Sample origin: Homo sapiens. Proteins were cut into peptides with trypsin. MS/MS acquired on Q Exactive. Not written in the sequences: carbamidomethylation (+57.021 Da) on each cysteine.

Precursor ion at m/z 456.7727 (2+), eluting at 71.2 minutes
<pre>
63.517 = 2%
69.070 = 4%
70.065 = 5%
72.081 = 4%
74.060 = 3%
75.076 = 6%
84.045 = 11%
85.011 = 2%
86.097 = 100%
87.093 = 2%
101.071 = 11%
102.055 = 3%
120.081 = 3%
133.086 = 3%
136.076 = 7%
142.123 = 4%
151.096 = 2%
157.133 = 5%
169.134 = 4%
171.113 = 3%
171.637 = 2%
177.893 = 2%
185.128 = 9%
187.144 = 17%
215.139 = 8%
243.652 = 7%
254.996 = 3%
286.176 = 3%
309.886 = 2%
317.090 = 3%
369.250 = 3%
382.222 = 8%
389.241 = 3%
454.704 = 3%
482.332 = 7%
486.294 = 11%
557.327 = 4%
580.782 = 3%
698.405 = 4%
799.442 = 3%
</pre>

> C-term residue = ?
Arginine [R].

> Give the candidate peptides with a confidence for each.
ITASLEIR[Label:13C(6)15N(4)], strong, 95%

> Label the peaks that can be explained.
imm. T = 74.060, imm. E-18 = 84.045, imm. L/I = 86.097, imm. E = 102.055, y1 = 185.128, a2 = 187.144, b2 = 215.139, b3 = 286.176, b5 = 486.294, y6 = 698.405, y7 = 799.442

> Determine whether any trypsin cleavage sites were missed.
None were missed.

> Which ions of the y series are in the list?
y1, y6 and y7.

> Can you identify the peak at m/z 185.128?
m/z 185.128: y1, the last residue (R), charge 1+.